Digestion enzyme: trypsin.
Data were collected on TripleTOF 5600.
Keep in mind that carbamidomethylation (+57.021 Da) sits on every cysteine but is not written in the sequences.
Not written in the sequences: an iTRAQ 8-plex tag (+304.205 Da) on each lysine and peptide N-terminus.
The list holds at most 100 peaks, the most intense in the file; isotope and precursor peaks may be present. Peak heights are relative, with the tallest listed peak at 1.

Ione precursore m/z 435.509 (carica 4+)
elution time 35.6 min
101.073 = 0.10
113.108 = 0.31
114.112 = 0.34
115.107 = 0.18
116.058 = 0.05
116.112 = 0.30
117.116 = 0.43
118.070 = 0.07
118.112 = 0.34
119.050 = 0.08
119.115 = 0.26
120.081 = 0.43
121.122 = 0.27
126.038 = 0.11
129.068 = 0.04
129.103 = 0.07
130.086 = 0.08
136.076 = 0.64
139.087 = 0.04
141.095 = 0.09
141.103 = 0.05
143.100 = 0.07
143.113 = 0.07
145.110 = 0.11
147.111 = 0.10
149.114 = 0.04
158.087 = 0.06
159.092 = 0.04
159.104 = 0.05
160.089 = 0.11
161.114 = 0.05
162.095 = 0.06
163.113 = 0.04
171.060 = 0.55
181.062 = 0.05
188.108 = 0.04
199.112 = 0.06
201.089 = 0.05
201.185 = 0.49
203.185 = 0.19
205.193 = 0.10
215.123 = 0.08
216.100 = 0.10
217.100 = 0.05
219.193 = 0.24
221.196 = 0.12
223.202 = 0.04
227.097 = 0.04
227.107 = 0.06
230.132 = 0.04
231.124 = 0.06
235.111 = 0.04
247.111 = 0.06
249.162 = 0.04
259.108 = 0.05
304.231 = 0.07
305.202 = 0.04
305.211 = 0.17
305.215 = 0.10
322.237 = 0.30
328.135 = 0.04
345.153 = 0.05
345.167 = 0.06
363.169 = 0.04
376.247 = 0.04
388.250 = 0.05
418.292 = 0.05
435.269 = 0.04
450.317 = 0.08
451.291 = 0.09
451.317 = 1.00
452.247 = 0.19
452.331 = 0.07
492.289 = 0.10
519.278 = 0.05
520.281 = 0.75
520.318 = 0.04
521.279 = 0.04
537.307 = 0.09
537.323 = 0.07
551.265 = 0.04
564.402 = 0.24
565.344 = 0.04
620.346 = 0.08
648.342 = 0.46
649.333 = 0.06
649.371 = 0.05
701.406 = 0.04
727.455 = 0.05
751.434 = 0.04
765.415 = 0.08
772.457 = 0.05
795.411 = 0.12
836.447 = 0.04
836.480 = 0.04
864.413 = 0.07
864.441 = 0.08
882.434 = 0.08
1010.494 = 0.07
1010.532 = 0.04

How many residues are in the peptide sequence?
Number of residues: 10.

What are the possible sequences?
M[Oxidation]IAEAIPELK
Certainty: 99%
Competing matches: none close

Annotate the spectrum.
113.108 tag reporter | 114.112 tag reporter | 115.107 tag reporter | 116.112 tag reporter | 117.116 tag reporter | 118.112 tag reporter | 119.115 tag reporter | 121.122 tag reporter | 305.211 whole tag | 451.317 y1 | 452.247 b1 | 564.402 y2 | 765.415 b4 | 836.447 b5

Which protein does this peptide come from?
Malate dehydrogenase, mitochondrial (Mdh2, P08249), residues 315 to 324.

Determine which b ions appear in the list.
b1, b4 and b5.

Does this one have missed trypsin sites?
Missed cleavages: none.

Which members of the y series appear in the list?
y1 and y2.